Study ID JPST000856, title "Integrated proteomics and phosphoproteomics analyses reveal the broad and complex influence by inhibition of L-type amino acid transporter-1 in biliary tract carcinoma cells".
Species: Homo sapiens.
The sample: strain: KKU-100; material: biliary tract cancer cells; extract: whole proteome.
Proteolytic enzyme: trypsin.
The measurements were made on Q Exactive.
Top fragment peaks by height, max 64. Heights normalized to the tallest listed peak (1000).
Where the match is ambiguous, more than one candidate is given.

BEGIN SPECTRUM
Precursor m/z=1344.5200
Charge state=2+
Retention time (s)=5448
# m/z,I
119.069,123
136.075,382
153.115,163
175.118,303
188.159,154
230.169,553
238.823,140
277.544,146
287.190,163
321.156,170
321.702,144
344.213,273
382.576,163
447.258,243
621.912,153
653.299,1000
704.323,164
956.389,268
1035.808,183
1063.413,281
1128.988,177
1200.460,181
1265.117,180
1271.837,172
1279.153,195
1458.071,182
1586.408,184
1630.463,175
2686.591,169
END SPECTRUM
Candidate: [+229.1629]-GGMNDDEDFYDEDMGDGGGGSYR, 90%
Modified residues: a TMT 6/10/11-plex tag on the N-terminus
Calculated monoisotopic mass: 2687.0227 Da
Error: +1.0 ppm
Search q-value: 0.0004
Taxon: Homo sapiens
Assigned peaks:
| m/z | ion |
|---|---|
| 136.075 | imm. Y |
| 175.118 | y1 |
| 230.169 | intact tag |
| 287.190 | b1 |
| 321.156 | y2-NH3 |
| 344.213 | b2 |
| 447.258 | a3 |
| 653.299 | y7 |
| 704.323 | b5 |
| 956.389 | y10 |
| 1063.413 | b8 |
| 1200.460 | y12 |